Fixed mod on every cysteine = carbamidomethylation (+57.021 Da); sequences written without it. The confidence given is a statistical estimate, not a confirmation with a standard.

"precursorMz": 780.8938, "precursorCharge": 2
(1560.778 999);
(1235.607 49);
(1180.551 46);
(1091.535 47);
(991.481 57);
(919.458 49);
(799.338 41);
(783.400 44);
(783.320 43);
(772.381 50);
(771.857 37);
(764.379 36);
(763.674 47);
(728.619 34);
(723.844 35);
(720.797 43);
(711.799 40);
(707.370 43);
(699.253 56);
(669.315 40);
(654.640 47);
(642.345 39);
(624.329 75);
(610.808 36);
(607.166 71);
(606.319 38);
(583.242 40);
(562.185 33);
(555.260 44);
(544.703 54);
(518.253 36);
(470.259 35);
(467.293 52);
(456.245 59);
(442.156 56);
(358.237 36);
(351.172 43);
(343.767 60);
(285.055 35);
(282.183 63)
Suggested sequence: PIATSTATGTAADDIR [70%]
Peak annotations: 518.25 y4; 919.46 y9; 1091.54 y11; 282.18 b3; 470.26 b5; 642.35 b7; 723.84 y15-17^2+; 624.33 b7-18; 772.38 parent-17^2+; 1560.78 parent

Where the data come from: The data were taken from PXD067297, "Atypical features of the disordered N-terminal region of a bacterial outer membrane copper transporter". Species sampled: Caulobacter vibrioides NA1000. Sample conditions: strain: NA1000; medium: PYE. The peptides come from proteins digested with trypsin. Measurements were performed with timsTOF Pro as the instrument.